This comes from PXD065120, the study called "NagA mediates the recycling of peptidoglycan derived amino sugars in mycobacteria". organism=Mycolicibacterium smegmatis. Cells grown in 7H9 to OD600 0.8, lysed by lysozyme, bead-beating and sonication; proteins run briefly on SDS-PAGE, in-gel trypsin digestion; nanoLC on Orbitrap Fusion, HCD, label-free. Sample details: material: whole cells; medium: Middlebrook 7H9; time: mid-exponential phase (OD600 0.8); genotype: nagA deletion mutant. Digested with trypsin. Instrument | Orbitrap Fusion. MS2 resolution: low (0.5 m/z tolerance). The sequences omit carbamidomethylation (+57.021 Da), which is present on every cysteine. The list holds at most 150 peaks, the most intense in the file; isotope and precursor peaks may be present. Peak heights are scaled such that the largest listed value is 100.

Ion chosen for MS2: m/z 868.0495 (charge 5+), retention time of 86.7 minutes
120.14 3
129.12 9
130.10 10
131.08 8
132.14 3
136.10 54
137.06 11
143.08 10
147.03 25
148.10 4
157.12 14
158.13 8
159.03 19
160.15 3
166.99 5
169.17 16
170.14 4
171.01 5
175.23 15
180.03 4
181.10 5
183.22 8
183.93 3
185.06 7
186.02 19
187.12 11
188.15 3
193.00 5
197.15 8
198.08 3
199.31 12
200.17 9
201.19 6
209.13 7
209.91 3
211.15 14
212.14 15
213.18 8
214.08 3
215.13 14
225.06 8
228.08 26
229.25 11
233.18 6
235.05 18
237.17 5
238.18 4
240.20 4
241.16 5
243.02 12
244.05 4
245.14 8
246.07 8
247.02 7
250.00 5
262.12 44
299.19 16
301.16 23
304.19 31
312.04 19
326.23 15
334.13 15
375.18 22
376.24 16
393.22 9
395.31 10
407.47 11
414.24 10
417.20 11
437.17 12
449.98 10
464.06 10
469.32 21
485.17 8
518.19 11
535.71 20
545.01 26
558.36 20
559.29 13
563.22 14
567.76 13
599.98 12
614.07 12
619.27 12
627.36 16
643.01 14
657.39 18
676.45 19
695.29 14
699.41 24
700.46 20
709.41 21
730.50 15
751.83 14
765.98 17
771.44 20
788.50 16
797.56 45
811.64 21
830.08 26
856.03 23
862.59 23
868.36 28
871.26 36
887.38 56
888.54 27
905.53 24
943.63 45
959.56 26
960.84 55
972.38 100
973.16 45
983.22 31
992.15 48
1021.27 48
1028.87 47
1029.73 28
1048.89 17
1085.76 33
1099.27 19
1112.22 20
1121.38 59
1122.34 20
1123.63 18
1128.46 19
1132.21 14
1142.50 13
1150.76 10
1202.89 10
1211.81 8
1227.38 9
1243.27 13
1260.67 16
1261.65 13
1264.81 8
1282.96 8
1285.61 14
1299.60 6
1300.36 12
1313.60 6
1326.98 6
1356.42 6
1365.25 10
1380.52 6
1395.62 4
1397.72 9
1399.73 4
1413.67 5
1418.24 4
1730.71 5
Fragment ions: 120.14 (immonium F), 129.12 (y1-H2O), 130.10 (y1-NH3), 136.10 (immonium Y), 147.03 (y1), 159.03 (b2), 262.12 (y2), 304.19 (b3-H2O), 375.18 (y3), 393.22 (b4), 464.06 (b5), 563.22 (b6), 676.45 (y6), 699.41 (y12^2), 709.41 (b14^2), 765.98 (b15^2), 771.44 (b8), 797.56 (y14^2), 830.08 (b16^2), 871.26 (y15^2), 887.38 (b17^2 or y8-H2O), 905.53 (y8), 943.63 (b18^2), 972.38 (b19^2), 992.15 (y17^2), 1028.87 (b20^2), 1085.76 (b21^2), 1112.22 (b22-H2O^2), 1121.38 (b22^2), 1123.63 (y10 or a12), 1260.67 (y11), 1261.65 (y11 13C), 1282.96 (y23^2), 1380.52 (y12-NH3), 1397.72 (y12), 1399.73 (b14-H2O)
Rank 1: GTYAAVAHPAIVEHLQNLGINAIELM[Oxidation]PVHHFANDSTLIDK (very high)
PTMs: oxidation on M26
Elemental formula: C194H303N53O58S
Calculated monoisotopic mass: 4335.2110 Da
Backbone bonds with an ion: 24 of 39
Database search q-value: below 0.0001
Protein: Glycogen debranching enzyme GlgX (glgX, I7GFV2)
Measured neutral mass: 4335.211 Da
Residues the ladder does not order: G1-T2, Y3-A4, A7-H8, P9-H14, E24-L25, P27-V28, H30-A32, N33-D34, S35-L37